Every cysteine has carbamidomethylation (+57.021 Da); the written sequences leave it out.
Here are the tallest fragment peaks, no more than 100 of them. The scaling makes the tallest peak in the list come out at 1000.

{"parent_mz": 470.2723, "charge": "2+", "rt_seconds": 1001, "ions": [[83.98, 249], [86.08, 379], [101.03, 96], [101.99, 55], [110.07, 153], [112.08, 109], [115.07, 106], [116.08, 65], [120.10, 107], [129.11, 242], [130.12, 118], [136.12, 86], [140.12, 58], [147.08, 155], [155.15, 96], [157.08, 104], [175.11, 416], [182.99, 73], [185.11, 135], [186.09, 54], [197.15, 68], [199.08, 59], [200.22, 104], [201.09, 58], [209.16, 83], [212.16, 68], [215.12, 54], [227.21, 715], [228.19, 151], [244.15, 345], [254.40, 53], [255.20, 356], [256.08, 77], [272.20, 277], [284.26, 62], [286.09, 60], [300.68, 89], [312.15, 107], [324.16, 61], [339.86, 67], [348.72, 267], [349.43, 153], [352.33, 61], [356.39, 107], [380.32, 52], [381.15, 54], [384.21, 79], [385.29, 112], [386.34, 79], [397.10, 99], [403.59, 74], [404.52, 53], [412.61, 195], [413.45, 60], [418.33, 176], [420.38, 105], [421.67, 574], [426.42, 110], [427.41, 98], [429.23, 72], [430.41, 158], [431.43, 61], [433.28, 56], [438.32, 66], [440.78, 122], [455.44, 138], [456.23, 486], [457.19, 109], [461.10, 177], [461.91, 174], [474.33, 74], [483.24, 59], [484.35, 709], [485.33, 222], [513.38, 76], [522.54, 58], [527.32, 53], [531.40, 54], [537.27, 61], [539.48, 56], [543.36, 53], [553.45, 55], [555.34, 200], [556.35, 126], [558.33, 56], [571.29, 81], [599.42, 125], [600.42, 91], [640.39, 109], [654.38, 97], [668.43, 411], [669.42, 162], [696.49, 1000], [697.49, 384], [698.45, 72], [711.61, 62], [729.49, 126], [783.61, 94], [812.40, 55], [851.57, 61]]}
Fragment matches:
175.11	y1 +R
272.20	y2 +P
385.29	y3 +L
484.35	y4 +V
599.42	y5 +D
696.49	y6 +P
348.72	y6^2+
244.15	b2 +SR
456.23	b4 +PD
555.34	b5 +V
668.43	b6 +L
255.20	y2-17
227.21	b2-17
324.16	b3-17
438.32	b4-18
537.27	b5-18
527.32	a5
86.08	imm(L/I)
457.19	b4 13C
485.33	y4 13C
669.42	b6 13C
697.49	y6 13C
Sequences that fit:
* SRPDVLPR - 0.99
Modified residues: none
Theoretical neutral mass: 938.5298 Da
Mass error: +0.3 ppm
Explained intensity: 47%
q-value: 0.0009
Protein match: Uncharacterized protein (TGME49_293550, A0A125YSG0)
Species: Toxoplasma gondii
Stretches of unproven order: S1-R2

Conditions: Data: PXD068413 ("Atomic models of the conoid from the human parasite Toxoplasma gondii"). Taxon: Toxoplasma gondii. Digest: trypsin. Instrument for these spectra: Orbitrap Eclipse. MS2 resolution: low (0.5 m/z tolerance).